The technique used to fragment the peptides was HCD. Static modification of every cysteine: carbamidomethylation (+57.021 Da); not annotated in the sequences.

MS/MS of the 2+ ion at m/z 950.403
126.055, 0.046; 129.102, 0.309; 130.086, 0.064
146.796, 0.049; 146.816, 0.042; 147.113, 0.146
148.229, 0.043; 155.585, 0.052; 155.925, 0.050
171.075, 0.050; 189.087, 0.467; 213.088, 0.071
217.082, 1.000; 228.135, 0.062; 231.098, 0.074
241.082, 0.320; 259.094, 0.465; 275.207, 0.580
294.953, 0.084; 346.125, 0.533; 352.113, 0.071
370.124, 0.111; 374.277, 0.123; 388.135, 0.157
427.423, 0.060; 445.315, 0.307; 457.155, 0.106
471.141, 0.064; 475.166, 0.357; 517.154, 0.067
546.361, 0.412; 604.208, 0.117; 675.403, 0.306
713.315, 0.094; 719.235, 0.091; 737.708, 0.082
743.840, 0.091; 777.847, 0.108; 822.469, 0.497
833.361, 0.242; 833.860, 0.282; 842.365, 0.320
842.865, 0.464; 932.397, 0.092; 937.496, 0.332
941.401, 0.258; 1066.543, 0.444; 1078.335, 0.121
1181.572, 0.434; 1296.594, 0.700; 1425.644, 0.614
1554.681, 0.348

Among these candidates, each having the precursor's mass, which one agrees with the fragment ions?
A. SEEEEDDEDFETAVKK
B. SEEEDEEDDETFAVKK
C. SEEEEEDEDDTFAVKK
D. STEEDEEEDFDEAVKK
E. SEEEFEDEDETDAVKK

A. b and y ions matched: 22 for A, 17 for B, 14 for C, 5 for D and 12 for E.

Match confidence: 0.99
Marked peaks:
* 129.102 = y1-H2O
* 130.086 = y1-NH3
* 147.113 = y1
* 189.087 = a2
* 213.088 = ET-H2O internal
* 217.082 = b2
* 231.098 = ET internal
* 241.082 = EE-H2O internal
* 259.094 = EE internal
* 275.207 = y2
* 346.125 = b3
* 370.124 = EEE-H2O internal
* 374.277 = y3
* 388.135 = EEE internal
* 445.315 = y4
* 457.155 = b4-H2O
* 475.166 = b4
* 546.361 = y5
* 604.208 = b5
* 675.403 = y6
* 713.315 = y12++
* 719.235 = b6
* 777.847 = y13++
* 822.469 = y7
* 833.361 = y14-H2O++
* 833.860 = y14-NH3++
* 842.365 = y14++
* 842.865 = y14++ 13C
* 937.496 = y8
* 941.401 = prec-H2O++
* 1066.543 = y9
* 1078.335 = b9
* 1181.572 = y10
* 1296.594 = y11
* 1425.644 = y12
* 1554.681 = y13